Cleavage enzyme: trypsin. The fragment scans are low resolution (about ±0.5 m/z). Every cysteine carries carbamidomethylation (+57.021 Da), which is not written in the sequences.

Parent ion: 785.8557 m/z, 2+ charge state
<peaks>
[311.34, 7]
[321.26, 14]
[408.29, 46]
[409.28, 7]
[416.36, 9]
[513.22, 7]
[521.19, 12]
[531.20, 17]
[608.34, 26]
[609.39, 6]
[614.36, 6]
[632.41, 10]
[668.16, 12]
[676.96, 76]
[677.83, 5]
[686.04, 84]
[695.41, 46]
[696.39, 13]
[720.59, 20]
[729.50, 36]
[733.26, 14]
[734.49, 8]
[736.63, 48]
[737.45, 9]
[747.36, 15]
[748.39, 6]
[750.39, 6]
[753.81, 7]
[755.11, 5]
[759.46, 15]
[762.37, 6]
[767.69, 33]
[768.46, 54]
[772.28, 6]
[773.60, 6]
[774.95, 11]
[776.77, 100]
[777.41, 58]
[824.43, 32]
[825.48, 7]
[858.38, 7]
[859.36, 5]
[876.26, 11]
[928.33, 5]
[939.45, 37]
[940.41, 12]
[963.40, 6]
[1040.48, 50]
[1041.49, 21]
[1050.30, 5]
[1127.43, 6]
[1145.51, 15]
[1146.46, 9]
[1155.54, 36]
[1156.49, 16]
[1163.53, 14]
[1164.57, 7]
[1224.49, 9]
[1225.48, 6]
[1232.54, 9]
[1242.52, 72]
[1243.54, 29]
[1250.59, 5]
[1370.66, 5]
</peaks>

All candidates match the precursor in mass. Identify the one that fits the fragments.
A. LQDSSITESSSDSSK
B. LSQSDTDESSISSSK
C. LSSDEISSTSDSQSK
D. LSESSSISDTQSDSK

LSQSDTDESSISSSK, labeled B. Matches among the b and y ions: 7 for A, 22 for B, 3 for C and 3 for D.

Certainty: almost certain, 99%
What each peak is:
  321.26 y3+
  408.29 y4+
  608.34 y6+
  695.41 y7+
  824.43 y8+
  939.45 y9+
  1040.48 y10+
  1155.54 y11+
  1242.52 y12+
  1370.66 y13+
  686.04 y13++
  729.50 y14++
  416.36 b4+
  531.20 b5+
  632.41 b6+
  747.36 b7+
  876.26 b8+
  963.40 b9+
  1050.30 b10+
  1163.53 b11+
  1250.59 b12+
  1224.49 y12-H2O+
  311.34 b3-H2O+
  513.22 b5-H2O+
  614.36 b6-H2O+
  858.38 b8-H2O+
  1145.51 b11-H2O+
  1232.54 b12-H2O+
  521.19 y5+ or y10++
  776.77 parent-H2O++
  409.28 y4+ iso1
  609.39 y6+ iso1
  696.39 y7+ iso1
  748.39 b7+ iso1
  825.48 y8+ iso1
  940.41 y9+ iso1
  1041.49 y10+ iso1
  1156.49 y11+ iso1
  1164.57 b11+ iso1
  1243.54 y12+ iso1